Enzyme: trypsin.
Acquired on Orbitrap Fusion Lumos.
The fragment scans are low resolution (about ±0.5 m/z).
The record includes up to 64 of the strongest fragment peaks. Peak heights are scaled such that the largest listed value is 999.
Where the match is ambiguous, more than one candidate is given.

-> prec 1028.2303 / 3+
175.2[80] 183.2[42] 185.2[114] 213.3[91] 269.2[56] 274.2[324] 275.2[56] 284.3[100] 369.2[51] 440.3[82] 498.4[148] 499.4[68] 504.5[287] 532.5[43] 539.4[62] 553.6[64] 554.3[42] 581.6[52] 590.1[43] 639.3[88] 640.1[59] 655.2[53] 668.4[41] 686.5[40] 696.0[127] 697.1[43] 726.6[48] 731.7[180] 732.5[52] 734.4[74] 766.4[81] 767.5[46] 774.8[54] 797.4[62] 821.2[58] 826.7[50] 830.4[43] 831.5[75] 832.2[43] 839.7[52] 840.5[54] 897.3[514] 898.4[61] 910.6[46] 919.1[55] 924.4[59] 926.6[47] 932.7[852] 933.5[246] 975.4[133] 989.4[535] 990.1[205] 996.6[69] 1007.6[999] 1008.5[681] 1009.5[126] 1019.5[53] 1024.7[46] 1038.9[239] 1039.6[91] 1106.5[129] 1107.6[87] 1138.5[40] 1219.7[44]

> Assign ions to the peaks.
m/z 175.2: y1 +R
m/z 274.2: y2 +V
m/z 639.3: y5 +HLD
m/z 726.6: y6 +S
m/z 797.4: y7 +A
m/z 910.6: y8 +L
m/z 1007.6: y9 +P
m/z 504.5: y9++
m/z 1106.5: y10 +V
m/z 1219.7: y11 +L
m/z 213.3: b2 +VL
m/z 284.3: b3 +A
m/z 539.4: b6 +LAA
m/z 926.6: b9 +LHH
m/z 532.5: b10++ +H
m/z 696.0: b13++ +VDL
m/z 731.7: b14++ +A
m/z 839.7: b16++ +SE
m/z 897.3: b17++ +D
m/z 932.7: b18++ +A
m/z 989.4: b19++ +L
m/z 1038.9: b20++ +V
m/z 185.2: a2
m/z 440.3: a5
m/z 766.4: b15-H2O++ or b15-NH3++
m/z 1008.5: y9 isotope
m/z 1107.6: y10 isotope

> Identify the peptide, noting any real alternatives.
VLALAALHHHVDLASEDALVPLASHLDVR
Assignment confidence: almost certain
Could also be: n/a

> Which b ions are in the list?
b2, b3, b6, b9, b10, b13, b14, b16, b17, b18, b19 and b20.